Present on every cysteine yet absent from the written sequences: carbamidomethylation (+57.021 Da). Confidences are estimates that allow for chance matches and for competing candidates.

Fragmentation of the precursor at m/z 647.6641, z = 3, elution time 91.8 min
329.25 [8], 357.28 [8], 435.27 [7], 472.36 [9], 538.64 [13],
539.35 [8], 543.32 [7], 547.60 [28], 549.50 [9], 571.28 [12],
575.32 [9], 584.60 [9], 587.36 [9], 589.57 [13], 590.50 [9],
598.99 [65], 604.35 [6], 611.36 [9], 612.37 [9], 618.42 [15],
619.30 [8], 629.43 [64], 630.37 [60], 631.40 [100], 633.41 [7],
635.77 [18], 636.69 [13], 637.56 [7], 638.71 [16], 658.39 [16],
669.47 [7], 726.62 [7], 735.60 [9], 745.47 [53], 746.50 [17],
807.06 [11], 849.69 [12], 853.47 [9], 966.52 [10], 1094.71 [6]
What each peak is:
- 329.25: b3
- 357.28: y3
- 472.36: y4
- 549.50: b10++
- 571.28: y5
- 598.99: b11++
- 633.41: b12-H2O++
- 658.39: y6
- 669.47: b6
- 726.62: b14-H2O++
- 735.60: b14++
- 745.47: y7
- 746.50: y7 iso1
- 807.06: y15++
- 853.47: b8
Call: KLSPQDPSEDVSSVDPLK
Assignment confidence: firm, 99%
Competing matches: none in contention
Modified residues: none
Formula: C83H137N21O32
Precursor mass error: -1.7 ppm
Bond coverage: 9 of 17
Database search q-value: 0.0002
From protein: HCLS1-binding protein 3 (HS1BP3, Q53T59)
Location: 247-264
Observed mass: 1939.970 Da

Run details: The biological source of the sample is Homo sapiens. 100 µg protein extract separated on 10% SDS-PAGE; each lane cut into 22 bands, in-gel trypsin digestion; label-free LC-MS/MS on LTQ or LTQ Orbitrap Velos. Experimental condition: material: carotid atherosclerotic plaque tissue; clinical group: carotid atherosclerosis; method: SDS-PAGE in-gel tryptic digest, label-free LC-MS/MS; fraction: gel band 11. Proteolysis: trypsin. Frag. method: CID. Fragment tolerance: 0.5 m/z.